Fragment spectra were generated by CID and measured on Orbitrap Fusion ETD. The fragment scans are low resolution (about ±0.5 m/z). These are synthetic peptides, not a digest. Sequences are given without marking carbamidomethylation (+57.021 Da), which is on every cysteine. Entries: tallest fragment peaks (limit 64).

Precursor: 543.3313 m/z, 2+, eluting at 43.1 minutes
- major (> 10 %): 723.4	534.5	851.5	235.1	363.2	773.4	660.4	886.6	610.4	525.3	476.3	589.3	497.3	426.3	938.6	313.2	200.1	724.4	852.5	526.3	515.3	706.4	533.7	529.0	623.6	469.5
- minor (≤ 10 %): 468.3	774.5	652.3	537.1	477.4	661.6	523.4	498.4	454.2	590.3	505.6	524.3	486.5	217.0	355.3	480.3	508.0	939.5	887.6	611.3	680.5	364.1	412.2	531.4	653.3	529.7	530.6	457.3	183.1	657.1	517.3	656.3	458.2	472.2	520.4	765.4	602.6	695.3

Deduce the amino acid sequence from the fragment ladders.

Charge 2+ and m/z 543.3313 put the neutral mass of the precursor at 1084.648 Da.

y series, C-terminal residue first, counted from water plus a proton (19.018):
y2 235.1: +216.1 = maybe D + T, or E + S; order not shown
y3 363.2: +128.1 = K/Q
y4 476.3: +113.1 = L/I
y5 589.3: +113.0 = L/I
y6 660.4: +71.1 = A
y7 773.4: +113.0 = L/I
y8 886.6: +113.2 = L/I
Last y -> MH+ (whole peptide): 199.1 = maybe A + K/Q; order not shown

Start at 1.007 (a proton) and follow the b series from the N-terminus:
b2 200.1: +199.1 = maybe A + K/Q; order not shown
b3 313.2: +113.1 = L/I
b4 426.3: +113.1 = L/I
b5 497.3: +71.0 = A
b6 610.4: +113.1 = L/I
b7 723.4: +113.0 = L/I
b8 851.5: +128.1 = K/Q
b9 938.6: +87.1 = S
Mass difference, last b ion to MH+ minus H2O: 129.0 = E

Together the steps give <gap 199.1>LLALL(K/Q)SE, with each open stretch written as its mass. L = Leu or Ile.

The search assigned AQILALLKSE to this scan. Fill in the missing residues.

The gap of 199.1 is AQ, calculated 199.096.
Peptide mass: 1084.649 Da (calculated).

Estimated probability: 0.99
Ions assigned: 235.1 -> y2; 363.2 -> y3; 476.3 -> y4; 589.3 -> y5; 660.4 -> y6; 773.4 -> y7; 886.6 -> y8; 200.1 -> b2; 313.2 -> b3; 426.3 -> b4; 497.3 -> b5; 610.4 -> b6; 723.4 -> b7; 851.5 -> b8; 938.6 -> b9; 217.0 -> y2-H2O; 183.1 -> b2-NH3; 480.3 -> b5-NH3; 706.4 -> b7-NH3; 534.5 -> parent-H2O++; 364.1 -> y3 isotope; 477.4 -> y4 isotope; 498.4 -> b5 isotope; 590.3 -> y5 isotope; 611.3 -> b6 isotope; 724.4 -> b7 isotope; 774.5 -> y7 isotope; 852.5 -> b8 isotope; 887.6 -> y8 isotope; 939.5 -> b9 isotope